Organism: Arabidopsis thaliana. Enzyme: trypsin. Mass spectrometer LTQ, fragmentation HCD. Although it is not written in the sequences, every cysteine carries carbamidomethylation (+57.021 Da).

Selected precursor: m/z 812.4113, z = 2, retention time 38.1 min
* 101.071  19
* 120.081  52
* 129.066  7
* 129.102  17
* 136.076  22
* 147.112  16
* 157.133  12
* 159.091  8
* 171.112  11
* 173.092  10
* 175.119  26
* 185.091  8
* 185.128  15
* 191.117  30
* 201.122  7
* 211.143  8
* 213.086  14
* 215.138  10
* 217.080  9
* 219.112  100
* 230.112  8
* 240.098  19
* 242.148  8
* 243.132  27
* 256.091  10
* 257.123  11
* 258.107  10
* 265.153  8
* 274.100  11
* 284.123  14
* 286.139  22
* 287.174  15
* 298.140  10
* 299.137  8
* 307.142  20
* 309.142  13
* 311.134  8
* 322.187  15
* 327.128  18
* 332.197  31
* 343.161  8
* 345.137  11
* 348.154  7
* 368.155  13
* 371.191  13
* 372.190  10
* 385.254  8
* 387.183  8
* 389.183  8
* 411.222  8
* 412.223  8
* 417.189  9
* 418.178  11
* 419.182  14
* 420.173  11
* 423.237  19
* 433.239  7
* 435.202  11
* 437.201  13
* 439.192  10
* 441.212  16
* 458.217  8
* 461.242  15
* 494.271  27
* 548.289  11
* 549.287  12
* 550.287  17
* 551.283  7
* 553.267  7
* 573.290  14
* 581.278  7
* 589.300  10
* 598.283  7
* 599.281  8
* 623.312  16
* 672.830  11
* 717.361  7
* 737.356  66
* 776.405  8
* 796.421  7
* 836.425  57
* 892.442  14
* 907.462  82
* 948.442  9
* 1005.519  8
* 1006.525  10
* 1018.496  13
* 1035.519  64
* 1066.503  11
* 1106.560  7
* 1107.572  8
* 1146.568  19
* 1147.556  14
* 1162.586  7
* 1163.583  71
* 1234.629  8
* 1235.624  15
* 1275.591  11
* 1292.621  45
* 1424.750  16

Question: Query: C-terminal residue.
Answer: Arginine, symbol R.

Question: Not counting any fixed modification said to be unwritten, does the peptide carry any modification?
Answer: The answer is no.

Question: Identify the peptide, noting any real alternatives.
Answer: FAIEQQAVNEATFR, probability 99%

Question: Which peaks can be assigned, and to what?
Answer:
y1: 175.119
y2: 322.187
y3: 423.237
y4: 494.271
y5: 623.312
y6: 737.356
y7: 836.425
y8: 907.462
y9: 1035.519
y10: 1163.583
y11: 1292.621
b2: 219.112
b3: 332.197
b4: 461.242
b5: 589.300
b6: 717.361
y9-NH3: 1018.496
y10-H2O++: 573.290
y11-NH3: 1275.591
a2: 191.117
int AI-CO: 157.133
int AV: 171.112
int AT: 173.092
int AI: 185.128
int IE-CO: 215.138
int EQ-CO: 230.112
int EQ-H2O: 240.098
int IE: 243.132
int QQ: 257.123
int EQ: 258.107
int VNE: 343.161
int IEQ: 371.191
immonium Q: 101.071
immonium F: 120.081

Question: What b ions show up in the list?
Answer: b2, b3, b4, b5 and b6.